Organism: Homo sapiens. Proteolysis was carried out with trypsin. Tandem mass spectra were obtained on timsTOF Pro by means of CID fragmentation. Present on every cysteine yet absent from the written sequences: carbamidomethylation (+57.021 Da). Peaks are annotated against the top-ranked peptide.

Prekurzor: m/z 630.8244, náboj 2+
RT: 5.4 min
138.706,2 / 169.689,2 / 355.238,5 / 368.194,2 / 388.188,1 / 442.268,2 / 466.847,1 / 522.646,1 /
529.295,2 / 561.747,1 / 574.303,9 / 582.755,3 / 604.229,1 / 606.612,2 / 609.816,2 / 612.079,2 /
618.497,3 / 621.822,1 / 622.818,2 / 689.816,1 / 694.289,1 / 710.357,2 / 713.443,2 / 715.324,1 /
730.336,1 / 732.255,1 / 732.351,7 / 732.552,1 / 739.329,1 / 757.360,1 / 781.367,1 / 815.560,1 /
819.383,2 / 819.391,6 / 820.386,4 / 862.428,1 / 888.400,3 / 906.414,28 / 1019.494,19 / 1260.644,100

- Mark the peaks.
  [(732.351, "y_6"), (819.383, "y_7"), (906.414, "y_8"), (1019.494, "y_9"), (574.303, "y_10^2+"), (355.238, "b_3"), (442.268, "b_4"), (529.295, "b_5"), (388.188, "y_3-17"), (715.324, "y_6-17"), (888.400, "y_8-18"), (621.822, "precursor-18^2+"), (1260.644, "precursor")]

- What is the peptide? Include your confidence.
  - (ac)-AKISSPTETER (prob. 99%)

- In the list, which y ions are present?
  y6, y7, y8, y9 and y10.